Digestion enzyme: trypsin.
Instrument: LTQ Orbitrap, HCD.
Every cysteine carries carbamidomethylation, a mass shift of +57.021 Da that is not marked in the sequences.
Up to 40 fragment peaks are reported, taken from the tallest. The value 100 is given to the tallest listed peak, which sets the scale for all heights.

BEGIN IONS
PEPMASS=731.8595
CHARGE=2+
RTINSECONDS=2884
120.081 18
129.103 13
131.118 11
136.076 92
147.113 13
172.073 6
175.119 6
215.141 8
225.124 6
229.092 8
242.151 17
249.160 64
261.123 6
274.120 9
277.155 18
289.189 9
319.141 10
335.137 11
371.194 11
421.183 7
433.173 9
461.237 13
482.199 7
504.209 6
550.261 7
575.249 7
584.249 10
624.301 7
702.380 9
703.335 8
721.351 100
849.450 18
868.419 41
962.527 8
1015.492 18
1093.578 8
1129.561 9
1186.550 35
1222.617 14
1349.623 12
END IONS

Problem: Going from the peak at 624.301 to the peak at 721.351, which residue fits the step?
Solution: The separation is 97.050, consistent with proline (P) at residue mass 97.053.

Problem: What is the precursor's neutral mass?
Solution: The m/z less the proton mass (1.00728), all multiplied by 2, is 1461.704 Da.

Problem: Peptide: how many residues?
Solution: 13 residues in total.

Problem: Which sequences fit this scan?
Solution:
1. IYGNFFPYGDAAK 0.99

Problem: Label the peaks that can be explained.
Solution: 147.113 y1, 289.189 y3, 461.237 y5, 624.301 y6, 721.351 y7, 868.419 y8, 1015.492 y9, 1186.550 y11, 1349.623 y12, 277.155 b2, 129.103 y1-H2O, 703.335 y7-H2O, 249.160 a2, 172.073 int GN, 261.123 int PY, 319.141 int GNF, 335.137 int YGN, 433.173 int PYGD, 504.209 int PYGDA, 575.249 int PYGDAA, 120.081 imm. F, 136.076 imm. Y